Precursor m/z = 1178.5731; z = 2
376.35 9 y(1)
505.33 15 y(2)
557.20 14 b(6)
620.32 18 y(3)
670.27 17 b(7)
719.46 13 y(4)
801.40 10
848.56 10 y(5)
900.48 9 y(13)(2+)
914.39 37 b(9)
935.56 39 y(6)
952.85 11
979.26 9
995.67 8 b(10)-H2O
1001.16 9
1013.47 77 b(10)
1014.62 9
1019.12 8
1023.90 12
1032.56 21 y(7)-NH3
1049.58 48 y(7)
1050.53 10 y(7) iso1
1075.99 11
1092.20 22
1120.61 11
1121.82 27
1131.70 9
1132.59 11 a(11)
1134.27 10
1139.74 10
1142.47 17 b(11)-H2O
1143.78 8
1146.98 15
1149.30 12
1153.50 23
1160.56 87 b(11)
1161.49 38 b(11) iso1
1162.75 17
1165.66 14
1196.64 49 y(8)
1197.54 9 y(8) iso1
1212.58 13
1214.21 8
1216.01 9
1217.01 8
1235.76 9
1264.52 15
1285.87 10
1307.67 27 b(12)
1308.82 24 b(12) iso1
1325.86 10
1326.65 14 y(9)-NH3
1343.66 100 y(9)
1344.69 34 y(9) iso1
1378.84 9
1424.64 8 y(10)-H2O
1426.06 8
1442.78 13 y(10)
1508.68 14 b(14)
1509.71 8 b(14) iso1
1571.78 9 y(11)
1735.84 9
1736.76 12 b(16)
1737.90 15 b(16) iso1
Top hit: [+42.0106]-AAGSDLLDEVFFNSEVDEK[+229.1629]
ID confidence: secure
Close rivals: n/a
PTMs: acetylation on the N-terminus and a TMT 6/10/11-plex tag on K19 | Theoretical neutral mass: 2355.1321 Da | Error: -0.2 ppm | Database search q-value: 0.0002 | From protein: Transcription initiation factor TFIID subunit 4 (TAF4, O00268) | Precursor neutral mass: 2355.132 Da | Residues the ladder does not order: A1-L6

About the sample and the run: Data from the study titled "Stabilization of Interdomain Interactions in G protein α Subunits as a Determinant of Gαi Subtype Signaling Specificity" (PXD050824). The sample was sourced from Homo sapiens. The proteins were cleaved with trypsin. Note that the data were acquired on Orbitrap Fusion with CID fragmentation. The fragment scans are low resolution (about ±0.5 m/z).